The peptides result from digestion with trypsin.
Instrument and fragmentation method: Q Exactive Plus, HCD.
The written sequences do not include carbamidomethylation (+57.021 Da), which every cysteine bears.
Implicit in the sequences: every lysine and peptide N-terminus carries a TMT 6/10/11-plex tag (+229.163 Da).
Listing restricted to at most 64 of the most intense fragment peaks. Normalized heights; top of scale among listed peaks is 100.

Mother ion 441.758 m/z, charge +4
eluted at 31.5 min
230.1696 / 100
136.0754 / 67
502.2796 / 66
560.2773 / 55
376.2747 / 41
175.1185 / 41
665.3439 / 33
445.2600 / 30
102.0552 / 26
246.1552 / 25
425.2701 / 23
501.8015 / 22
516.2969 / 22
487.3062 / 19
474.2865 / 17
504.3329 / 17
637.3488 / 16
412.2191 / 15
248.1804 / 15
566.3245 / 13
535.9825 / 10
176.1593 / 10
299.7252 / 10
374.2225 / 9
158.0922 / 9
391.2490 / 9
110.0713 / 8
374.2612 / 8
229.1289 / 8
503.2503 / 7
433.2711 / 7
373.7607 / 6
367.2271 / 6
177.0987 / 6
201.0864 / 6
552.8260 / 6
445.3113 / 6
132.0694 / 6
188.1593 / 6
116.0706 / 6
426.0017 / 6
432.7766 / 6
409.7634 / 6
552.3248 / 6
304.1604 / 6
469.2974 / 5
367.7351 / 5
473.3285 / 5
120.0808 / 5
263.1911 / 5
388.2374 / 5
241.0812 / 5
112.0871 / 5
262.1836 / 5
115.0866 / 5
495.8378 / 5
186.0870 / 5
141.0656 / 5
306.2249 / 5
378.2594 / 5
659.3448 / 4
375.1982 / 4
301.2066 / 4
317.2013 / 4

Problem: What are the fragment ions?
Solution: 376.2747 y1, 504.3329 y2, 301.2066 b1, 388.2374 b2, 445.2600 b3, 516.2969 b4, 501.8015 b6²⁺, 566.3245 b7²⁺, 487.3062 y2-NH3, 102.0552 immonium E, 230.1696 cleaved tag

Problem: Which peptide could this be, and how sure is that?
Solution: ASGAEKEEQK, probability 99%